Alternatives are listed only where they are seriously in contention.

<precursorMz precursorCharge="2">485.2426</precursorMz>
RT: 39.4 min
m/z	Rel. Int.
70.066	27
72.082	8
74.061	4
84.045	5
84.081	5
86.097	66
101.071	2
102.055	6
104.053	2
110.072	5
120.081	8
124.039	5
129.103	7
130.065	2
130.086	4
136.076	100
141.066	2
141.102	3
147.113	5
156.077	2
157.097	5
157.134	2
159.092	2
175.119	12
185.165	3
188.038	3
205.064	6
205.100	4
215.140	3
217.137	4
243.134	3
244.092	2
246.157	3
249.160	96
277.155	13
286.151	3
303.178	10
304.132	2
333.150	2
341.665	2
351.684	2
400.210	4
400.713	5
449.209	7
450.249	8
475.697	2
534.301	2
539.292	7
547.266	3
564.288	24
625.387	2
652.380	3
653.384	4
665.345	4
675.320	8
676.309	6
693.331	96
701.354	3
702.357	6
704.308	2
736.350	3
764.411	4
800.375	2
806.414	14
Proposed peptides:
1) YIENFGAR (firm, 99%)
Modifications: none | Formula: C44H64N12O13 | Mass error: -1.0 ppm | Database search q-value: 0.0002 | Measured neutral mass: 968.471 Da
Peak assignments: E-H2O immonium 84.045 | L/I immonium 86.097 | E immonium 102.055 | F immonium 120.081 | Y immonium 136.076 | y1 175.119 | internal IE-CO 215.140 | internal IE 243.134 | internal EN 244.092 | y2 246.157 | a2 249.160 | b2 277.155 | y3-NH3 286.151 | y3 303.178 | y4 450.249 | y5-NH3 547.266 | y5 564.288 | y6-H2O 675.320 | y6-NH3 676.309 | y6 693.331 | y7 806.414

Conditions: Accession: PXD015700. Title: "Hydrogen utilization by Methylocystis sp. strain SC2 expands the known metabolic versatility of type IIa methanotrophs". The sample was obtained from Methylocystis hydrogenophila. Recorded for this sample: strain: SC2; material: cells. Digestion protease: trypsin. The instrument used was Q Exactive.